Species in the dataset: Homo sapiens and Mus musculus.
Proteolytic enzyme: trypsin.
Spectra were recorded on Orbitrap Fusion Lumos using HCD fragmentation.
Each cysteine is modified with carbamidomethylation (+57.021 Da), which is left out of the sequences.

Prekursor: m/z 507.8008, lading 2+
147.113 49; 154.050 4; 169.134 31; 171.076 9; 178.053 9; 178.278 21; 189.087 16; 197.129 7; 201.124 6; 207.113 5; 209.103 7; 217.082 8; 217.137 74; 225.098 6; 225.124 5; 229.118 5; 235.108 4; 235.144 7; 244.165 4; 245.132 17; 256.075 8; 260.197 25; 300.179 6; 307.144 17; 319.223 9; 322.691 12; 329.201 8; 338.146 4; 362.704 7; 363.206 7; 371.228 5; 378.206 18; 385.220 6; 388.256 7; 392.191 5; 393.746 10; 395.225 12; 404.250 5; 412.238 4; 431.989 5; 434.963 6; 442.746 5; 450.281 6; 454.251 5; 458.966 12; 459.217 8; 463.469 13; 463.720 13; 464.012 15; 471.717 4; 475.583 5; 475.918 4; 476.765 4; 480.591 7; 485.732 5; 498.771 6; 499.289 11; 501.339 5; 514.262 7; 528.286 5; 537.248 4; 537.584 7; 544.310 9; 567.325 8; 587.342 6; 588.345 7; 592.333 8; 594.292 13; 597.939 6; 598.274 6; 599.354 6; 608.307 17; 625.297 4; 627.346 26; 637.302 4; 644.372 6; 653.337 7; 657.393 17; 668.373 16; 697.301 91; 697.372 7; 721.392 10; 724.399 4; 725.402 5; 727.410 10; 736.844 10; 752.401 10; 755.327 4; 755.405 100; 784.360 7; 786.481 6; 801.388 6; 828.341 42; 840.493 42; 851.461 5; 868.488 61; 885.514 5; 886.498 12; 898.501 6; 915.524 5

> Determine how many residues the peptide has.
It contains 8 residues.

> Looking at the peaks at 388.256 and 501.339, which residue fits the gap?
Gap: 113.083 | Match: leucine or isoleucine (L/I) | Residue mass: 113.084

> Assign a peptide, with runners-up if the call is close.
VERELQLK
P(correct): 0.99
Other contenders: nothing close

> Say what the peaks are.
y1 = 147.11; y2 = 260.20; y3 = 388.26; y4 = 501.34; y6 = 786.48; y6(2+) = 393.75; y7 = 915.52; b2 = 229.12; b3 = 385.22; b4 = 514.26; b5 = 627.35; b6 = 755.41; b6(2+) = 378.21; b7 = 868.49; y3-17 = 371.23; y7-17 = 898.50; b7-17 = 851.46; a2 = 201.12; a5 = 599.35; a6 = 727.41; a7 = 840.49; prec-17(2+) = 499.29

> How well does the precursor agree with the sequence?
theoretical_mz=507.8007; error=+0.1 ppm.